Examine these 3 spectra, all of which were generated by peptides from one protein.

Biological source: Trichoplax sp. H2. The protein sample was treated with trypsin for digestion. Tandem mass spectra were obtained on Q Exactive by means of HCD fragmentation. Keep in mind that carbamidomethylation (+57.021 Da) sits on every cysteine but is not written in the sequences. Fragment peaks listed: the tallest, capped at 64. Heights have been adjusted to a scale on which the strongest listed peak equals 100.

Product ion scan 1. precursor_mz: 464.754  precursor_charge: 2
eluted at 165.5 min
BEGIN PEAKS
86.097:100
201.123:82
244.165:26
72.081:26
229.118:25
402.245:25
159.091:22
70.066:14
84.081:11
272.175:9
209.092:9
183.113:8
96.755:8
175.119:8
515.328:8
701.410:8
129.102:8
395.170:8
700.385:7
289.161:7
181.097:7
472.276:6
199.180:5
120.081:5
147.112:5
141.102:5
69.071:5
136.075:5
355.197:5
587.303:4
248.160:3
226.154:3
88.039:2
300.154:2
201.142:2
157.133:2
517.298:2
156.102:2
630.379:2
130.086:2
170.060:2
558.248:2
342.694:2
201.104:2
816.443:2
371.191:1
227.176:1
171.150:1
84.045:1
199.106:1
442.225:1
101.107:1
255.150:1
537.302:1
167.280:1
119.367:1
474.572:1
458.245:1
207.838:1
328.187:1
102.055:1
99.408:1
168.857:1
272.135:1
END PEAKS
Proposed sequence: DILDVEPK
Conf.: 0.98
Other candidates: none close
Assignments: 147.11 = y(1)+, 244.17 = y(2)+, 472.28 = y(4)+, 587.30 = y(5)+, 700.39 = y(6)+, 229.12 = b(2)+, 129.10 = y(1)-H2O+, 130.09 = y(1)-NH3+, 226.15 = y(2)-H2O+, 355.20 = y(3)-H2O+, 88.04 = a(1)+, 201.12 = a(2)+, 199.18 = internal IL-CO, 227.18 = internal IL, 328.19 = internal LDV, 70.07 = immonium P, 72.08 = immonium V, 84.05 = immonium E-H2O, 84.08 = immonium K-NH3, 86.10 = immonium L/I, 101.11 = immonium K, 102.06 = immonium E
Probable co-eluting peptide: IDALADALK (2+), giving 300.15 = b(3)+, 517.30 = y(5)+, 630.38 = y(6)+, 816.44 = y(8)+

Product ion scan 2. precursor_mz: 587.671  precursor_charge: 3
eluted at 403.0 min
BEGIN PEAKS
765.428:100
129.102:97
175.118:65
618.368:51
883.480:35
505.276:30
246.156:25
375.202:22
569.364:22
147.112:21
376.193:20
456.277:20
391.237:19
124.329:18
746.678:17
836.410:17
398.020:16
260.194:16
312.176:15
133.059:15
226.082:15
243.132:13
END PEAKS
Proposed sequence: KLDVLANELFINMLK
Conf.: 0.99
Other candidates: none close
Assignments: 147.11 = y(1)+, 260.19 = y(2)+, 391.24 = y(3)+, 505.28 = y(4)+, 618.37 = y(5)+, 765.43 = y(6)+, 456.28 = b(4)+, 569.36 = b(5)+, 883.48 = b(8)+, 129.10 = y(1)-H2O+, 243.13 = internal EL, 375.20 = internal FIN

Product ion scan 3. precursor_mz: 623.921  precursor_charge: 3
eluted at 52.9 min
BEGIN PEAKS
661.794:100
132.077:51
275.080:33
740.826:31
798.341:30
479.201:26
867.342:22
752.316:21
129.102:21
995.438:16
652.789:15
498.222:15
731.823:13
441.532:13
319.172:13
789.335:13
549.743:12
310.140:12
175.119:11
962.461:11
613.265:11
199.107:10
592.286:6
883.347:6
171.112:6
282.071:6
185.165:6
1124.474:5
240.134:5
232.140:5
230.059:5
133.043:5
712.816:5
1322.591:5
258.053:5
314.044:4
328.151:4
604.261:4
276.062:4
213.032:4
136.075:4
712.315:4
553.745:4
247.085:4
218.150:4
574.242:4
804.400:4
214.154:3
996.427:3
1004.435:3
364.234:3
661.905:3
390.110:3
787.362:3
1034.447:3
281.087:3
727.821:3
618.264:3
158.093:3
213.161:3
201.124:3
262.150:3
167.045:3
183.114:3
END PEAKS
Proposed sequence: NCDGTPTEKDCLCSGR
Conf.: 0.99
Other candidates: none close
Assignments: 175.12 = y(1)+, 232.14 = y(2)+, 319.17 = y(3)+, 479.20 = y(4)+, 592.29 = y(5)+, 752.32 = y(6)+, 867.34 = y(7)+, 995.44 = y(8)+, 498.22 = y(8)++, 1124.47 = y(9)+, 613.27 = y(10)++, 1322.59 = y(11)+, 661.79 = y(11)++, 712.32 = y(12)++, 740.83 = y(13)++, 798.34 = y(14)++, 275.08 = b(2)+, 390.11 = b(3)+, 158.09 = y(1)-NH3+, 604.26 = y(10)-H2O++, 652.79 = y(11)-H2O++, 731.82 = y(13)-H2O++, 789.34 = y(14)-H2O++, 258.05 = b(2)-NH3+, 247.09 = a(2)+, 171.11 = internal TP-CO, 199.11 = internal TP, 276.06 = internal CD, 310.14 = internal PTE-H2O, 328.15 = internal PTE, 133.04 = immonium C(cam), 712.82 = y(12)++ 13C

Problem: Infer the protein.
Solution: Fructose-1,6-bisphosphatase isozyme 2 (TRIADDRAFT_37385, B3RSK4, Trichoplax adhaerens).

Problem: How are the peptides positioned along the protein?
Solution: KLDVLANELFINMLK (76-90), NCDGTPTEKDCLCSGR (146-161), DILDVEPK (306-313).

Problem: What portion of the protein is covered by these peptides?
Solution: 39 of 342 residues; coverage 11%.